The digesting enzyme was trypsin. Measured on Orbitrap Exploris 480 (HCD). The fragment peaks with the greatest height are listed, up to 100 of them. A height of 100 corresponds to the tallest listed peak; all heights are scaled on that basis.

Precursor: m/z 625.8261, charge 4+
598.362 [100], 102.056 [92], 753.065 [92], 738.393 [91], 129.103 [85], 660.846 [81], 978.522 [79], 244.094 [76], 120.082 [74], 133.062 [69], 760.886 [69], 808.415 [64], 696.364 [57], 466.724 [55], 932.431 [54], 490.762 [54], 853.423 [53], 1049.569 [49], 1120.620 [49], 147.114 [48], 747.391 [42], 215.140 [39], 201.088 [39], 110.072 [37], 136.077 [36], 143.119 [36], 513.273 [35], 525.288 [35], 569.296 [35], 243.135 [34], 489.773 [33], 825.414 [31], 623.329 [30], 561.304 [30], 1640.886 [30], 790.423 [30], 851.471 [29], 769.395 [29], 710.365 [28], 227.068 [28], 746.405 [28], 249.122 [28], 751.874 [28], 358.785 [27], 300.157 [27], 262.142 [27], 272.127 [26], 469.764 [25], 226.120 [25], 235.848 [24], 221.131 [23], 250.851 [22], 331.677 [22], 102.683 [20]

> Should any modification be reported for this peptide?
Modifications to report: none.

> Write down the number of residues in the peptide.
A total of 23 residues.

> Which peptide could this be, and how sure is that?
DQLRPQLEEAAEAAGLGKDFVDK - very high, 99%

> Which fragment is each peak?
102.056: Imm-E
120.082: Imm-F
129.103: y1-H2O+
147.114: y1+
201.088: int. EA
215.140: int. LE-CO
226.120: int. PQ
227.068: b2-NH3+
243.135: int. LE
244.094: b2+
262.142: y2+
272.127: int. EAA
489.773: y9++
490.762: b8++
513.273: b4+
525.288: y10++
660.846: y13++
696.364: y14++
738.393: b6+
751.874: y15-H2O++
753.065: y21+++
760.886: y15++
790.423: y7-H2O+
808.415: y7+
825.414: y16++
851.471: b7+
978.522: y9+
1049.569: y10+
1120.620: y11+